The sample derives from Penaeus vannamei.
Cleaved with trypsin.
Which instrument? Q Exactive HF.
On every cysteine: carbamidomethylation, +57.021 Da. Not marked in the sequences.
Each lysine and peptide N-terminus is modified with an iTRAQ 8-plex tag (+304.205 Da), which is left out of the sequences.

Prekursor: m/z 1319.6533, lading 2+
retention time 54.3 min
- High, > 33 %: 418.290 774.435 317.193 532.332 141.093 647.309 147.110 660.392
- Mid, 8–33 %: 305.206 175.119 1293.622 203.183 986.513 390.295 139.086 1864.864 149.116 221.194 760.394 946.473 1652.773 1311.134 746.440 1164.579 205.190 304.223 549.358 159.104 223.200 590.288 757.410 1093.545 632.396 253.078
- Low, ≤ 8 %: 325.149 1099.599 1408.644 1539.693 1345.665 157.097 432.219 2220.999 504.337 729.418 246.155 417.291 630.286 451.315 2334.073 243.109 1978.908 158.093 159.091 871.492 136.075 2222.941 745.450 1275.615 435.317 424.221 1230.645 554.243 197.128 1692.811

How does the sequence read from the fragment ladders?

The precursor at m/z 1319.6533 with charge 2+ has a neutral mass of 2637.292 Da.

The y ladder begins at 19.018 (water plus a proton) and is read from the C-terminus:
y1 175.119: +156.101 = R
y2 246.155: +71.036 = A
y3 317.193: +71.038 = A
y4 432.219: +115.026 = D
y6 590.288: +158.069 = a mass that would fit A + S, or G + T
y7 647.309: +57.021 = G
y8 760.394: +113.085 = L/I
y9 946.473: +186.079 = W
y10 1093.545: +147.072 = F
y11 1164.579: +71.034 = A
y12 1293.622: +129.043 = E
y13 1408.644: +115.022 = D
y14 1539.693: +131.049 = M
y15 1652.773: +113.080 = L/I
y17 1864.864: +212.091 = a mass that would fit D + P
y18 1978.908: +114.044 = N
y20 2220.999: +242.091 = a mass that would fit N + Q
Remainder from the last y ion to MH+: 417.30 = L/I with the terminal +304.21

b series, read from the N-terminus, starting from a proton (1.007):
b2 532.332: +531.325 = a mass that would fit A + R, or L/I + N, or Q + V, after taking off the terminal +304.21
b3 660.392: +128.060 = Q
b4 774.435: +114.043 = N
b5 871.492: +97.057 = P
b6 986.513: +115.021 = D
b7 1099.599: +113.086 = L/I
b8 1230.645: +131.046 = M
b9 1345.665: +115.020 = D
b(n) 1692.811: +347.146 = a gap that this step does not resolve

The complement of y 2220.999 lies 114.02 from b 532.332: N

From these steps alone: LNQNPDLMDEAFWLG[158.069 Da]DAAR. L stands for leucine or isoleucine, which have the same mass.

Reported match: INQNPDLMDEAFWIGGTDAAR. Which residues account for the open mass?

158.069 Da is GT, whose residues add up to 158.069.
The whole peptide comes to 2637.280 Da, against 2637.292 measured.

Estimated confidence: very strong, 99%
Peaks accounted for: 774.435 (b4), 317.193 (y3), 532.332 (b2), 647.309 (y7), 660.392 (b3), 175.119 (y1), 1293.622 (y12), 986.513 (b6), 1864.864 (y17), 760.394 (y8), 946.473 (y9), 1652.773 (y15), 1311.134 (precursor-NH3++), 746.440 (a4), 1164.579 (y11), 590.288 (y6), 757.410 (b4-NH3), 1093.545 (y10), 632.396 (a3), 1099.599 (b7), 1408.644 (y13), 1539.693 (y14), 1345.665 (b9), 432.219 (y4), 2220.999 (y20), 504.337 (a2), 246.155 (y2), 630.286 (y7-NH3), 243.109 (int(NQ)), 1978.908 (y18), 158.093 (y1-NH3), 159.091 (Imm-W), 871.492 (b5), 1275.615 (y12-H2O), 1230.645 (b8), 1692.811 (b12)